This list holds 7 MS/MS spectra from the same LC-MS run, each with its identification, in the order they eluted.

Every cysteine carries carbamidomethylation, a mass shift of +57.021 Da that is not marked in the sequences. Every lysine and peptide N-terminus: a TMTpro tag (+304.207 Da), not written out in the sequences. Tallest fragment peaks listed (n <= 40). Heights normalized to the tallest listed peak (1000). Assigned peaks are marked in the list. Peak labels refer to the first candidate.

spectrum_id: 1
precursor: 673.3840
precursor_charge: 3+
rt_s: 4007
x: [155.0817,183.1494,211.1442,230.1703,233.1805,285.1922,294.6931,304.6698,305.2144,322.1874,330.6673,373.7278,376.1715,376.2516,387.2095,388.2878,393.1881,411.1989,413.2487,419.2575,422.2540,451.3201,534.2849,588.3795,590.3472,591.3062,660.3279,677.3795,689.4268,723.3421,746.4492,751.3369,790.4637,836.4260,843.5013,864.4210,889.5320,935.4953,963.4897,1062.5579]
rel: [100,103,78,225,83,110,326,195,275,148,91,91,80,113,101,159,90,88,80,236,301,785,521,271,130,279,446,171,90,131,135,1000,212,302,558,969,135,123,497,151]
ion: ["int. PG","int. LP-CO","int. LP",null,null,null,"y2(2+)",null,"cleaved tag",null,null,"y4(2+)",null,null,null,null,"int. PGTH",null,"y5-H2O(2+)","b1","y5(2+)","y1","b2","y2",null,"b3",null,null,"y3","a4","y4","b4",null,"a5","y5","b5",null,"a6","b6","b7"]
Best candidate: NN(deam)GCLVVLPGTHK
Assignment confidence: 99%
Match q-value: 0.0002 | From protein: Phytanoyl-CoA dioxygenase, peroxisomal (Phyh, P57093) | Measured neutral mass: 2017.130 Da | Order taken from the database: none

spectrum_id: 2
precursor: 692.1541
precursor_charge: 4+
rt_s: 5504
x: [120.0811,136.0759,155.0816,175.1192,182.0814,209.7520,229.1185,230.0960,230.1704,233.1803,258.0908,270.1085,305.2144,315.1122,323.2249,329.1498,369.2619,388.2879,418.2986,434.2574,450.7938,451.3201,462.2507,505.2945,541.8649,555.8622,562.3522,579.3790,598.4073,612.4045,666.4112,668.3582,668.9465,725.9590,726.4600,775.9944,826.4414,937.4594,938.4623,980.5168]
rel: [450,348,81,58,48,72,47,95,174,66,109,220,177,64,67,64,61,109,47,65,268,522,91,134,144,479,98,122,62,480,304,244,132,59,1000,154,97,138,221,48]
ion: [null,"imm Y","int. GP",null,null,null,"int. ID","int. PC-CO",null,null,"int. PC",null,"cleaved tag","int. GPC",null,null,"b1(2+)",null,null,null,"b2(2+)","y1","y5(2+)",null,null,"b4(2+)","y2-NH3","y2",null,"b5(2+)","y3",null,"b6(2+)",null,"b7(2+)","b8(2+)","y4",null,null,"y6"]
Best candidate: KYPLLIDVYAGPCSQK picked at isotope +1
Assignment confidence: 99%
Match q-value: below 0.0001 | From protein: Dipeptidyl peptidase 4 (Dpp4, P14740) | Measured neutral mass: 2764.587 Da (M+1 peak) | Order taken from the database: P3-L4, Y9-A10

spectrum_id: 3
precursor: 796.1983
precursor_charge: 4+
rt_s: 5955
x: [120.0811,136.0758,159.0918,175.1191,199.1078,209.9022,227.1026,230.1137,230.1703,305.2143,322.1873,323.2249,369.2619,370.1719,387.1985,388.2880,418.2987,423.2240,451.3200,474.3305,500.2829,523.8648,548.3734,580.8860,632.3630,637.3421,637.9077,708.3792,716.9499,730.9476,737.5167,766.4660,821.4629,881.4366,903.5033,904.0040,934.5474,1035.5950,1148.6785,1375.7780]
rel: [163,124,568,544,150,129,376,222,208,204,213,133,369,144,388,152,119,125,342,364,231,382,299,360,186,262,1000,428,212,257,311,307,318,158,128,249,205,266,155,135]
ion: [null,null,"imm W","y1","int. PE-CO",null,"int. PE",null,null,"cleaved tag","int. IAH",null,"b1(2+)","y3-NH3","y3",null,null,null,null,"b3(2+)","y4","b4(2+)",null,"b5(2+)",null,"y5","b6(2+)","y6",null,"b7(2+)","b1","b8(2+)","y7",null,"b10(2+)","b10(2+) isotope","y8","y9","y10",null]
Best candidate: KPLVNNWACNPELTLIAHLPDR picked at isotope +2
Assignment confidence: 99%
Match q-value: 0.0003 | From protein: Phosphoenolpyruvate carboxykinase, cytosolic [GTP] (Pck1, P07379) | Measured neutral mass: 3180.764 Da (M+2 peak) | Order taken from the database: P2-L3, C9-N10, P11-E12, P20-D21

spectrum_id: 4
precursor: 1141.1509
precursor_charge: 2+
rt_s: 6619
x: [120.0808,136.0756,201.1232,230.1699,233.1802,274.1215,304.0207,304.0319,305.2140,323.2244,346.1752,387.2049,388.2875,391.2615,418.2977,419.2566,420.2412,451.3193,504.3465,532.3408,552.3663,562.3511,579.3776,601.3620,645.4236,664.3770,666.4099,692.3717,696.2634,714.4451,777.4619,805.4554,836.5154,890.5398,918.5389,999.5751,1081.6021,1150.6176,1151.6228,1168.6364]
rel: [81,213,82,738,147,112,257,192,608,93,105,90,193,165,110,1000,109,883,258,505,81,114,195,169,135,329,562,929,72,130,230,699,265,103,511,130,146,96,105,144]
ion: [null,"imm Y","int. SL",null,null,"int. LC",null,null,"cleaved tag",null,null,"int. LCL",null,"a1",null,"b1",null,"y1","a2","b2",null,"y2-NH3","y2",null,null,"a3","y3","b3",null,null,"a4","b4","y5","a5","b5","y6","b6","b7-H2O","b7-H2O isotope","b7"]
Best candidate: NLCLLYSLYGISQK picked at isotope +1
Assignment confidence: 99%
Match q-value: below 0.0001 | From protein: Peroxisomal acyl-coenzyme A oxidase 1 (Acox1, P07872) | Measured neutral mass: 2280.287 Da (M+1 peak) | Order taken from the database: G10-I11

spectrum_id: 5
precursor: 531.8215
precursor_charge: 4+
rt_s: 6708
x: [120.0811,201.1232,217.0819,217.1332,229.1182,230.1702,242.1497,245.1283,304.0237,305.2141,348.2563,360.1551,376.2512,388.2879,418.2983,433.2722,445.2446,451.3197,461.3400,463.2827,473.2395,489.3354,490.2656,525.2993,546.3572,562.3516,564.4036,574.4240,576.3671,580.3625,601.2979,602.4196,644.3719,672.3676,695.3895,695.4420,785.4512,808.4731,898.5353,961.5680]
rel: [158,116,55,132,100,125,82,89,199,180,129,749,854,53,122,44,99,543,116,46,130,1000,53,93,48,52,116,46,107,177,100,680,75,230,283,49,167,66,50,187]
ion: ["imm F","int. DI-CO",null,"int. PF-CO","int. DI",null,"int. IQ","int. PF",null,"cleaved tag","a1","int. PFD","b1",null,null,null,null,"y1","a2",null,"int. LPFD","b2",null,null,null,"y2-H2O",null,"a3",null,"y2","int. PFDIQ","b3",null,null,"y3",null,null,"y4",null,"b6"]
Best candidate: AILPFDIQIIDEK picked at isotope +1
Assignment confidence: 99%
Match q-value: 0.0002 | From protein: medium-chain acyl-CoA ligase (Acsm1, A0A0G2K125) | Measured neutral mass: 2123.257 Da (M+1 peak) | Order taken from the database: P4-D6, I7-I9

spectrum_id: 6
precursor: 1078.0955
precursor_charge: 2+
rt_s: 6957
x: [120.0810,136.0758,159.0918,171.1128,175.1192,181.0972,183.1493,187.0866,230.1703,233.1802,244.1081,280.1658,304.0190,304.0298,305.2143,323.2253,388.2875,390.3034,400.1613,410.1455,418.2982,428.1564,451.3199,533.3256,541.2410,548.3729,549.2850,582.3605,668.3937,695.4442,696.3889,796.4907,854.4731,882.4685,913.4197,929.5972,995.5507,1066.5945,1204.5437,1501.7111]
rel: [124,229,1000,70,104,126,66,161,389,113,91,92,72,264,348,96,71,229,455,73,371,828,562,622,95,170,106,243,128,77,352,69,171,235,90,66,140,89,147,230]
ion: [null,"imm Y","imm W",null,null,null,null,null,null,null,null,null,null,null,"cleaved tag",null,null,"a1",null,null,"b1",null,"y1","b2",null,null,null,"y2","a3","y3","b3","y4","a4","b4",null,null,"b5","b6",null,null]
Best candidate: LDYWLAYETIMK picked at isotope +1
Assignment confidence: 99%
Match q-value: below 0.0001 | From protein: L-gulonolactone oxidase (Gulo, P10867) | Measured neutral mass: 2154.176 Da (M+1 peak) | Order taken from the database: Y7-E8

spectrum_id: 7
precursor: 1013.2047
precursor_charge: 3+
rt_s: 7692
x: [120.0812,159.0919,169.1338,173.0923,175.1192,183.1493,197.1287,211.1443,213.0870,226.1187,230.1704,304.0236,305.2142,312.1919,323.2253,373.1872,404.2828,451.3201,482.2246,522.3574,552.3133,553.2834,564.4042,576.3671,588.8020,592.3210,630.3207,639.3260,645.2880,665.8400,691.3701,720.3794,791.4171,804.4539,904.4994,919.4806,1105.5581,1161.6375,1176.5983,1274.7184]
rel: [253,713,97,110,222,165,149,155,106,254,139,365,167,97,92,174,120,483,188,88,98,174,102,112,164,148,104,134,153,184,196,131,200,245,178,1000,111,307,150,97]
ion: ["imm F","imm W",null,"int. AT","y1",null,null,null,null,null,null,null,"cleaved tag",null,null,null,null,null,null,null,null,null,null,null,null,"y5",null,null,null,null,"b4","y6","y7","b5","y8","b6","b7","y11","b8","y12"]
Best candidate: NGTNLDWATAETLALGSLLAQGFNVR picked at isotope +1
Assignment confidence: 90%
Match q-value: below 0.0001 | From protein: 2-oxoadipate dehydrogenase complex component E1 (Dhtkd1, Q4KLP0) | Measured neutral mass: 3036.592 Da (M+1 peak) | Order taken from the database: N1-N4, T9-A14, G16-L18, G22-V25

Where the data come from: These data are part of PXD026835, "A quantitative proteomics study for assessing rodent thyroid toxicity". Species: Rattus norvegicus. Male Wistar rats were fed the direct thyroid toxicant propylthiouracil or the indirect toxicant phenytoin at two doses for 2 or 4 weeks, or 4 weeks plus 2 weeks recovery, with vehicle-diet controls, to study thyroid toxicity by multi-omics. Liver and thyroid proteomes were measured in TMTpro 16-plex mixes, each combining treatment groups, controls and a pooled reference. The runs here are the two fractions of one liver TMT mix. The sample: strain: Wistar (RjHan:WI), male; material: liver; fraction: 1. Protease used: trypsin. Mass spectrometer Q Exactive HF, fragmentation HCD.